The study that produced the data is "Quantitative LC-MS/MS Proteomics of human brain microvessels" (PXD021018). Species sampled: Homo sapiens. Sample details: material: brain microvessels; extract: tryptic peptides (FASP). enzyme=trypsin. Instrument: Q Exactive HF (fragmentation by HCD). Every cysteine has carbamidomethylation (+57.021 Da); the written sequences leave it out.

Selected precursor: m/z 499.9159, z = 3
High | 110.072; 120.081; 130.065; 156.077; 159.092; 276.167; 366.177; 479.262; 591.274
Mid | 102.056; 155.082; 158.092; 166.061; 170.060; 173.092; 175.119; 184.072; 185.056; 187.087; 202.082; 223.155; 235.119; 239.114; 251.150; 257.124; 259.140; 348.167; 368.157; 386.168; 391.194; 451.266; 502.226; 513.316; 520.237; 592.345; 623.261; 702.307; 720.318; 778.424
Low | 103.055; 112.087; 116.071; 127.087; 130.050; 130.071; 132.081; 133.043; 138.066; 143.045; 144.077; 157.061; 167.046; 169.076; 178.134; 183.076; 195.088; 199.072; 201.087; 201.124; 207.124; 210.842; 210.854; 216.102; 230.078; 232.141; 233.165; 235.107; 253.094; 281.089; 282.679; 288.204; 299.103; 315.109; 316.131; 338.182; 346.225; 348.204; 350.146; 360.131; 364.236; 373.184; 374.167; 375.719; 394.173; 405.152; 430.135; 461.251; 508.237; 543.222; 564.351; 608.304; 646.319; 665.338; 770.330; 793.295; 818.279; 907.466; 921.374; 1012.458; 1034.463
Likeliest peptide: LDHLIWEAEDTR
Match confidence: near certain, 99%
Close rivals: nothing close
Theoretical neutral mass: 1496.7260 Da
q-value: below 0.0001
Neutral mass: 1496.726 Da
Stretches of unproven order: L1-H3
Fragment matches: 175.12 y1+ +R | 276.17 y2+ +T | 391.19 y3+ +D | 520.24 y4+ +E | 591.27 y5+ +A | 720.32 y6+ +E | 366.18 b3+ +LDH | 479.26 b4+ +L | 592.35 b5+ +I | 778.42 b6+ +W | 907.47 b7+ +E | 158.09 y1-NH3+ | 259.14 y2-NH3+ | 373.18 y3-H2O+ | 374.17 y3-NH3+ | 502.23 y4-H2O+ | 702.31 y6-H2O+ | 348.17 b3-H2O+ | 461.25 b4-H2O+ | 201.12 a2+ | 338.18 a3+ | 451.27 a4+ | 564.35 a5+ | 173.09 EA-CO internal | 183.08 EA-H2O internal | 201.09 EA internal | 223.16 HL-CO internal | 251.15 HL internal | 253.09 DH internal | 316.13 WE internal | 364.24 HLI internal | 102.06 immonium E | 110.07 immonium H | 112.09 immonium R-NH3 | 159.09 immonium W